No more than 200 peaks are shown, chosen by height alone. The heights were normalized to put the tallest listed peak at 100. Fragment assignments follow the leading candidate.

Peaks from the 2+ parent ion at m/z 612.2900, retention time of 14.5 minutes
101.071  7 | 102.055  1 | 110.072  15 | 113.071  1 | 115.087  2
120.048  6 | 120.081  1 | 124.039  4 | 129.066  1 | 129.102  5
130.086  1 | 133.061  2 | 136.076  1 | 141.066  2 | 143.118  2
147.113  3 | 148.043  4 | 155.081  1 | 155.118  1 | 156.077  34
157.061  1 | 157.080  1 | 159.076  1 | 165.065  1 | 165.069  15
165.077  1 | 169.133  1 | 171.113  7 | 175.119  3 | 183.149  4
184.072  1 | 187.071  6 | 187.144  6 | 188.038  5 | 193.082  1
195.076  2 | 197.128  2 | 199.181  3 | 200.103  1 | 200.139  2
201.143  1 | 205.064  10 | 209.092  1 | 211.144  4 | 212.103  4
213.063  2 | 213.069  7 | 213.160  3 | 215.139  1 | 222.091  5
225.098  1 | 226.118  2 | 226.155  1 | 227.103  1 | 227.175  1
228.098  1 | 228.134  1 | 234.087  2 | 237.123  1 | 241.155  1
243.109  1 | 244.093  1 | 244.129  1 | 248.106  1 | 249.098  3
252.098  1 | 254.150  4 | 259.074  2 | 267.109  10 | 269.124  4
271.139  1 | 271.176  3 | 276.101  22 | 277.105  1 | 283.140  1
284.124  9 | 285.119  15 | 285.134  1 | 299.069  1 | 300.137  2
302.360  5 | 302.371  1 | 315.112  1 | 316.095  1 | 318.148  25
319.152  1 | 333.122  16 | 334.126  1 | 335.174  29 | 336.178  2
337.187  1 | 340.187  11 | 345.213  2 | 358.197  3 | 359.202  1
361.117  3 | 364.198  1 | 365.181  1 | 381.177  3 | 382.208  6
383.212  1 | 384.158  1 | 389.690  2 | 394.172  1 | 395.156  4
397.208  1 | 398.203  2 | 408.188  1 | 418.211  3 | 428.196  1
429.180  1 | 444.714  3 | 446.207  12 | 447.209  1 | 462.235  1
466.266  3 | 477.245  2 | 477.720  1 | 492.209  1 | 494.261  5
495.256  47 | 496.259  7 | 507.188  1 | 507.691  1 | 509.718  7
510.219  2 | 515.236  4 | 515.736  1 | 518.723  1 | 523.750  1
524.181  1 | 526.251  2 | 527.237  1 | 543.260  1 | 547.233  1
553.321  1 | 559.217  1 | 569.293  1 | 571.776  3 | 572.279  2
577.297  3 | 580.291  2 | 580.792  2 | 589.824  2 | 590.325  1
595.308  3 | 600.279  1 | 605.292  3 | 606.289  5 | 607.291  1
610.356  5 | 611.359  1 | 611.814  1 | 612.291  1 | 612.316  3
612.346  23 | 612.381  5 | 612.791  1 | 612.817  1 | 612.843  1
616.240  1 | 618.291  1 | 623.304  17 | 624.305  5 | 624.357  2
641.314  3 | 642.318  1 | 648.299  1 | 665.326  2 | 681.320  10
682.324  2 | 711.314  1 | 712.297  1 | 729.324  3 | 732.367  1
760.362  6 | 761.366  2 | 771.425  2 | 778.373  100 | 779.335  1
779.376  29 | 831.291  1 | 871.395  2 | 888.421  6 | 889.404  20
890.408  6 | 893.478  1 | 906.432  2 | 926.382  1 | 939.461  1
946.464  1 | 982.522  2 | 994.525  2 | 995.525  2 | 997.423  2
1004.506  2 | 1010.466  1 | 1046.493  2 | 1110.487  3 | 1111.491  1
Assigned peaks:
y7	778.373
y4	495.256
y1	156.077
y7 isotope	779.376
b3	318.148
int M[Oxidation]Q	276.101
y8-NH3	889.404
int PGEPIE	623.304
int GM[Oxidation]Q	333.122
y2	285.119
immonium H	110.072
b4	446.207
int EPI	340.187
y2-H2O	267.109
int GM[Oxidation]	205.064
y6	681.320
int PGE	284.124
immonium Q	101.071
b2	171.113
y4 isotope	496.259
b4-CH4SO	382.208
y8-NH3 isotope	890.408
y8-H2O	888.421
int GE	187.071
y7-H2O	760.362
int PGEPIE isotope	624.305
int PGEPI	494.261
y5-H2O	606.289
int PI-CO	183.149
b3-CH4SO	254.150
int PI	211.144
b7	729.324
y8-H2O^2	444.714
int PGEP	381.177
a4	418.211
y10	1110.487
p-CH4SO^2	580.291
y6 isotope	682.324
y7^2	389.690
b7-CH4SO	665.326
y8	906.432
a2	143.118
y4-H2O	477.245
int QP	226.118
b10-CH4SO	1004.506
y3	398.203
y7-H2O isotope	761.366
p-CH4SO^2 isotope	580.792
b3-H2O	300.137
y10-CH4SO	1046.493
int GEPI	397.208
int GE-CO	159.076
int PG	155.081
b3 isotope	319.152
b4 isotope	447.209
b4-H2O	428.196
y9-NH3^2	518.723
int M[Oxidation]Q isotope	277.105
y1 isotope	157.080
y10 isotope	1111.491
b4-CH4SO isotope	383.212
int M[Oxidation]Q-CO	248.106
y5-H2O isotope	607.291
y9^2	527.237
int QPG	283.140
b5	543.260
int EP	227.103
immonium E	102.055
int EP-H2O	209.092
b6	600.279
b9	939.461
p^2	612.291
y10-NH3^2	547.233
b7-NH3	712.297
b4-NH3	429.180
b7-H2O	711.314
int GM[Oxidation]Q isotope	334.126
Best candidate: LGM[Oxidation]QPGEPIEH (99%)
Modifications: oxidation on M3
Calculated mass: 1222.5652 Da
Cleavages seen: 10 of 10
From protein: Protein translocase subunit SecA (secA, Q5ZVH7)
Protein's organism: Legionella pneumophila
Precursor neutral mass: 1222.565 Da
Termini: one end was not made by the enzyme
Stretches of unproven order: none

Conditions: Species: Legionella pneumophila. The study asks how transmembrane-domain effectors of Legionella pneumophila are secreted by the type IVb (Dot/Icm) secretion system. Bacterial crude membranes were separated on a sucrose density gradient into 12 fractions, and fractions were analysed by in-gel digestion and LC-MS/MS to profile effector localisation. Some inner membrane samples were urea-extracted before analysis. Proteins were proteolysed with trypsin. Fragment spectra were generated by HCD and measured on Q Exactive.